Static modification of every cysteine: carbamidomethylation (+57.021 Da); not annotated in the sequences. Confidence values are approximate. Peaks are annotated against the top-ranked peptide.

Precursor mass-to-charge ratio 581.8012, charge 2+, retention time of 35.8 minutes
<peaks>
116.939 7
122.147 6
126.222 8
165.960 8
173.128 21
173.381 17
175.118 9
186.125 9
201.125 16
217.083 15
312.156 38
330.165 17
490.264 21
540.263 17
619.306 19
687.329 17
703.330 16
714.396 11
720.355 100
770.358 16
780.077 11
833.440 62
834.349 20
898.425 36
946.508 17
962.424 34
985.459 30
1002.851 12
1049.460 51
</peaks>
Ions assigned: 175.118 y1 +R, 490.264 y4 +LSD, 619.306 y5 +E, 720.355 y6 +T, 833.440 y7 +L, 217.083 b2 +DT, 330.165 b3 +L, 703.330 y6-NH3, 312.156 b3-H2O
Proposed sequence: DTLLTELSDR
Estimated confidence: 0.99
PTMs: none; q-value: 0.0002; Organism: Ferrimicrobium acidiphilum; Neutral mass: 1161.588 Da; Residues whose order the peaks leave open: D1-T2, L7-D9
Probably co-isolated: ISGAM[Oxidation]FSMFR (2+), giving 201.125 b2, 540.263 y4, 687.329 y5, 962.424 y8, 1049.460 y9

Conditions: The biological source of the sample is Ferrimicrobium acidiphilum DSM 19497. Sample conditions: strain: DSM 19497; material: cells. The sample was digested using trypsin. These are HCD spectra acquired on Orbitrap Fusion.